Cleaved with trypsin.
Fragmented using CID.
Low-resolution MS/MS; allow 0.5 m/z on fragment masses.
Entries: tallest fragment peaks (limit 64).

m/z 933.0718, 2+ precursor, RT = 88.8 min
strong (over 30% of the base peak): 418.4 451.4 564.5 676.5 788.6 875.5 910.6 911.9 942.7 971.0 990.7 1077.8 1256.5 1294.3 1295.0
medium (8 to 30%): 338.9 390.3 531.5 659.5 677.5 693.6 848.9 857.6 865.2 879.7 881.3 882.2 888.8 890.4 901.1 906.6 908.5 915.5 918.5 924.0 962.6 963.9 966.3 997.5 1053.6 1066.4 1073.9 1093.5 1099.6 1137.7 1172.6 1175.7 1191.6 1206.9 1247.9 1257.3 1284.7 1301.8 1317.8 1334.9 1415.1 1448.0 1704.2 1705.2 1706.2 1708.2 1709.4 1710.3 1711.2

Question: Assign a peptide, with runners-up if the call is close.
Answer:
#1 [+304.2071]-LIQESPTVELK[+304.2071] [near certain]

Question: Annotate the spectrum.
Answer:
676.5	y3-NH3
875.5	b5
990.7	y6
1077.8	y7
788.6	b4
451.4	y1
418.4	b1
564.5	y2
531.5	b2
1448.0	y10
677.5	y3-NH3 13C
659.5	b3
693.6	y3
1301.8	b9
1206.9	y8
1334.9	y9
924.0	p-H2O^2
857.6	b5-H2O
390.3	a1

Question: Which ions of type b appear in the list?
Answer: b1, b2, b3, b4, b5 and b9.

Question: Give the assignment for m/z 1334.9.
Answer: It is y9 at m/z 1334.9: the last 9 residues (QESPTVELK), charge 1+.

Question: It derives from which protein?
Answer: Centrosomal protein of 57 kDa (CEP57, Q86XR8), residues 384 to 394.

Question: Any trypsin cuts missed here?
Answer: Missed sites: 0.